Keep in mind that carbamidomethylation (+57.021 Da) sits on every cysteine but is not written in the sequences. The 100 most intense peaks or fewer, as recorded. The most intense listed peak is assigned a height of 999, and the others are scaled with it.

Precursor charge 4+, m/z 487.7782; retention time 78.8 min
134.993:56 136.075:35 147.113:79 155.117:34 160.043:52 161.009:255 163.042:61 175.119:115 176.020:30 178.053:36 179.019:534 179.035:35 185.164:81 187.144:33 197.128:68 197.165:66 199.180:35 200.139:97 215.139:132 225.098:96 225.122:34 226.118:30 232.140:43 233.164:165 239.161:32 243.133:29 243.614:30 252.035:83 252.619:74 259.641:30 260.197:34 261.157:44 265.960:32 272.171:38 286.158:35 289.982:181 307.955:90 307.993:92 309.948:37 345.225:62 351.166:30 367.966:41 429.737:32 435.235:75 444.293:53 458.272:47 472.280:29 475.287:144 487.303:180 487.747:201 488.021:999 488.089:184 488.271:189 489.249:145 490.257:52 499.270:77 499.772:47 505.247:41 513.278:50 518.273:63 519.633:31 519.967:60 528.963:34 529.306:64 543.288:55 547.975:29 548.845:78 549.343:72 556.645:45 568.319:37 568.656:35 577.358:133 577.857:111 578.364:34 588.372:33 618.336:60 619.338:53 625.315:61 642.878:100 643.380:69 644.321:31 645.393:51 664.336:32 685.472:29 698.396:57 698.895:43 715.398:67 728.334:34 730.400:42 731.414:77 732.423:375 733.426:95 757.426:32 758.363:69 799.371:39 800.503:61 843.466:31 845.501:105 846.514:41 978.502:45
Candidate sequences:
1) HSPLTQMGPAKDKLVIGR (probable, 90%)
Precursor mass error: +5.8 ppm; Residues whose order the peaks leave open: H1-S2, P3-L4, T5-Q6, P9-K11, K13-L14
Fragment assignments: 175.119 (y1) | 225.098 (b2) | 232.140 (y2) | 259.641 (b5-H2O^2) | 345.225 (y3) | 435.235 (b4) | 444.293 (y4) | 518.273 (b5-H2O) | 548.845 (y10^2) | 549.343 (y10^2+i) | 577.358 (y11^2) | 577.857 (y11^2+i) | 578.364 (y11^2+2i) | 642.878 (y12^2) | 643.380 (y12^2+i) | 664.336 (b6) | 685.472 (y6) | 698.396 (y13-NH3^2) | 698.895 (y13-NH3^2+i) | 757.426 (y14^2) | 800.503 (y7)

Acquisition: The study's record names Homo sapiens and Mus musculus. Digestion: trypsin. Data acquired on Q Exactive.